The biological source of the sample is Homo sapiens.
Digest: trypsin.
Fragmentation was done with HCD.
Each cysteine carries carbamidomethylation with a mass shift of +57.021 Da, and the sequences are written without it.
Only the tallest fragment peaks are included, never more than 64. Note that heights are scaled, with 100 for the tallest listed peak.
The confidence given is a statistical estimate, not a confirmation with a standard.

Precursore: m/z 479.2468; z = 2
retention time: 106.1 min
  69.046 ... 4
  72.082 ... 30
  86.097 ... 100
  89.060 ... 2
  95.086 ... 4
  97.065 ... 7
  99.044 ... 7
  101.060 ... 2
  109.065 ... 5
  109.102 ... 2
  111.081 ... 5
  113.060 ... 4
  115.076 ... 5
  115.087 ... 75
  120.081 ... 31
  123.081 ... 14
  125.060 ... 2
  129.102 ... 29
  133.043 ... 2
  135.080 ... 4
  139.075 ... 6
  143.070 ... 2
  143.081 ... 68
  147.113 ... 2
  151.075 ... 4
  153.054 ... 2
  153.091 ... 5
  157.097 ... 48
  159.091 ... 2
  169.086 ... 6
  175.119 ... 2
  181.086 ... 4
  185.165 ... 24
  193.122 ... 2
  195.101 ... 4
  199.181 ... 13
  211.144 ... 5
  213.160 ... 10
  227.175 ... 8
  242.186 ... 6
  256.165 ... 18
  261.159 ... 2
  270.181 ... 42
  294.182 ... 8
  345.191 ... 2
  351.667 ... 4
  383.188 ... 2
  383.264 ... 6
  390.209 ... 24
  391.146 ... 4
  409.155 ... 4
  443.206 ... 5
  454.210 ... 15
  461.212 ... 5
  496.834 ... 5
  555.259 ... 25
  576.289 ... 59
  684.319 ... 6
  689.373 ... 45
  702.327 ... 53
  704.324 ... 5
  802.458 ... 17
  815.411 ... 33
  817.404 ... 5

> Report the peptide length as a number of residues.
The peptide is 7 residues long.

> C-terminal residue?
Lysine, symbol K.

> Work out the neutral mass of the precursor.
956.479 Da, found by subtracting 1.00728 from the m/z and multiplying the difference by 2.

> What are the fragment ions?
72.082 is imm(V); 86.097 is imm(L/I); 115.087 is a1; 120.081 is imm(F); 129.102 is y1-H2O; 133.043 is imm(C(cam)); 143.081 is b1; 147.113 is y1; 256.165 is b2; 261.159 is int. LF; 294.182 is y2; 351.667 is y5(2+); 391.146 is int. FTC-H2O; 409.155 is int. FTC; 454.210 is y3; 555.259 is y4; 684.319 is y5-H2O; 702.327 is y5; 815.411 is y6

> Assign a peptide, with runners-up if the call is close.
(carb)-VLFTCFK
Reliability: high, 99%

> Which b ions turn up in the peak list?
b1 and b2.

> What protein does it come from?
DNA topoisomerase 2-alpha (TOP2A, P11388), residues 729 to 735 (shared; other genes: 1).

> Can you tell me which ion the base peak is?
That's imm(L/I) at m/z 86.097, in other words the immonium ion of leucine or isoleucine.